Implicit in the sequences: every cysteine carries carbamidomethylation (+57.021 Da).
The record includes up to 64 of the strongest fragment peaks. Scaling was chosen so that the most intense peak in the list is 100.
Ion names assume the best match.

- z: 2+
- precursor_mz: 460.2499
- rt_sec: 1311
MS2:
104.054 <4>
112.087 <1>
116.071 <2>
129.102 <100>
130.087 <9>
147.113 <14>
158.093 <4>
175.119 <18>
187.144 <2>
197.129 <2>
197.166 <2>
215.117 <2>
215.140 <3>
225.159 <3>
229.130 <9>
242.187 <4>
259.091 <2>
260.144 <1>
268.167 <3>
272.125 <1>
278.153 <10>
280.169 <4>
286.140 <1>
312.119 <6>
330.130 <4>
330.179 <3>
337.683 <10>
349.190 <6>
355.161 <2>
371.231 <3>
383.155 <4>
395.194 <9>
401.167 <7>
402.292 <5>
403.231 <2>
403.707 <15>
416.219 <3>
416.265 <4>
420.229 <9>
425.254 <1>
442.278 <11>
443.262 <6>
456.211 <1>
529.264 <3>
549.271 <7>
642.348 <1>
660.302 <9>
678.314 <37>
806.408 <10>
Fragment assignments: y1-H2O+ at 129.102, y6+ at 678.314, y7++ at 403.707, y1+ at 147.113, y2+ at 278.153, y7+ at 806.408, y7-NH3++ at 395.194, y6-H2O+ at 660.302, y4+ at 420.229, y1-NH3+ at 130.087, y5+ at 549.271, internal EEAA at 401.167, y3+ at 349.190, internal EEA-H2O at 312.119, b2+ at 242.187, imm. M at 104.054, internal EEA at 330.130, b2-NH3+ at 225.159, b3+ at 371.231, y2-H2O+ at 260.144, internal EAA at 272.125, b6+ at 642.348
Proposed peptide: LKEEAAMK 99%
Mods: none
Share of listed intensity explained: 71%
Bond coverage: 7 of 7
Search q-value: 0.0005
Protein: Protein FAM162A (FAM162A, Q96A26)
Measured neutral mass: 918.485 Da
Order not shown by the fragments: none

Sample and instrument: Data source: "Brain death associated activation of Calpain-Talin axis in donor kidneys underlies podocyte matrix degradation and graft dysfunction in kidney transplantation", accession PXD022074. Species sampled: Homo sapiens. The study asks whether proteolytic degradation of podocyte cytoskeletal proteins in kidneys donated after brain death relates to post-transplant graft dysfunction. Pooled donor kidney biopsies from suboptimal and good outcome groups were separated by SDS-PAGE, and gel lanes were cut into slices for protein topography and migration analysis (PROTOMAP). Each pool was run in two aliquot lanes. The sample: run type: fraction series; material: kidney cortex biopsy, pooled; fraction: gel slice 22. Digestion was done with trypsin. The spectra were recorded on Q Exactive HF.